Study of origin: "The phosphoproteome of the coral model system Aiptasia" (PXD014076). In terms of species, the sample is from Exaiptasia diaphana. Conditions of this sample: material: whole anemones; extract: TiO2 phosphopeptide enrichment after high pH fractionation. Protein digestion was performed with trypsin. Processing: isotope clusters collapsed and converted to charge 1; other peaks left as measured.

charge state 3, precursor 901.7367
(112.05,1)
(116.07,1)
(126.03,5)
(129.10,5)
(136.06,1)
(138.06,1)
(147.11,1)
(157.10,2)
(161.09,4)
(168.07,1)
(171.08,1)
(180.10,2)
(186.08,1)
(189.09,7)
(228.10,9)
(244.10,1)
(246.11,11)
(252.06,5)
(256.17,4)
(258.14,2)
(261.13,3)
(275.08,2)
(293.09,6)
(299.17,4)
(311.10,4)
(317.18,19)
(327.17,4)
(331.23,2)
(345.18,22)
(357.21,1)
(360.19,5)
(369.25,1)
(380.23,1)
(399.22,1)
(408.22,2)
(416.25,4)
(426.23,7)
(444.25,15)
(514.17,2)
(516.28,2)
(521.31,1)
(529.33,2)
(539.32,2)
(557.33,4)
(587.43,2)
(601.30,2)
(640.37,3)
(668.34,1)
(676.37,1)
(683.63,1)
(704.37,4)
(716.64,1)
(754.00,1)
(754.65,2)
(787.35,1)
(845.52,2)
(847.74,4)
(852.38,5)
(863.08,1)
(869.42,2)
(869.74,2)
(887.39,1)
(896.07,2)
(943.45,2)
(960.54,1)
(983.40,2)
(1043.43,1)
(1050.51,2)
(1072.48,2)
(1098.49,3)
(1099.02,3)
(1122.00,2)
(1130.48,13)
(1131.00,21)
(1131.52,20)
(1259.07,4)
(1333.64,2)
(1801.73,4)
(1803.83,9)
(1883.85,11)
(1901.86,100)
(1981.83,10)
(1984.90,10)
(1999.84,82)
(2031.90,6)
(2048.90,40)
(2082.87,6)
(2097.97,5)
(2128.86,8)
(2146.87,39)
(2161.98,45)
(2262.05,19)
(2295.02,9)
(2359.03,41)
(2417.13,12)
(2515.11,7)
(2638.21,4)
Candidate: STGVVIM[Oxidation]PTGES[Phospho]DDEEDEEKKALK
Certainty: 99%
Elemental formula: C108H180N27O49PS
Calculated monoisotopic mass: 2702.1882 Da
Share of listed intensity explained: 75%
Source protein: PRKC apoptosis WT1 regulator protein (A0A913XDH6)
Protein's organism: Exaiptasia diaphana
Residues whose order the peaks leave open: S1-T2, P8-T9, G10-D13, D14-E16, D17-E19, A22-L23
Peaks accounted for: 129.10 = y1-H2O, 147.11 = y1, 157.10 = int GV, 161.09 = a2, 171.08 = b2-H2O, 189.09 = b2, 228.10 = b3-H2O, 246.11 = b3, 256.17 = int GVV, 258.14 = int EK, 261.13 = int IM[Oxidation], 317.18 = a4, 327.17 = b4-H2O, 331.23 = y3, 345.18 = b4, 357.21 = int TGVV, 360.19 = int VIM[Oxidation], 369.25 = int GVVI, 416.25 = a5, 426.23 = b5-H2O, 444.25 = b5, 529.33 = a6, 539.32 = b6-H2O, 557.33 = b6, 587.43 = y5, 601.30 = y10-NH3²⁺, 676.37 = a7, 704.37 = b7, 852.38 = y15-H3PO4²⁺, 960.54 = y8, 1098.49 = y19-CH4SO²⁺, 1130.48 = y19²⁺, 1333.64 = y11, 1801.73 = y15, 1901.86 = y17-H3PO4, 1981.83 = y17-H2O, 1999.84 = y17, 2048.90 = y18-H3PO4, 2082.87 = y18-CH4SO, 2128.86 = y18-H2O, 2146.87 = y18, 2161.98 = y19-H3PO4, 2295.02 = y20-CH4SO, 2359.03 = y20, 2417.13 = y22-H3PO4, 2515.11 = y22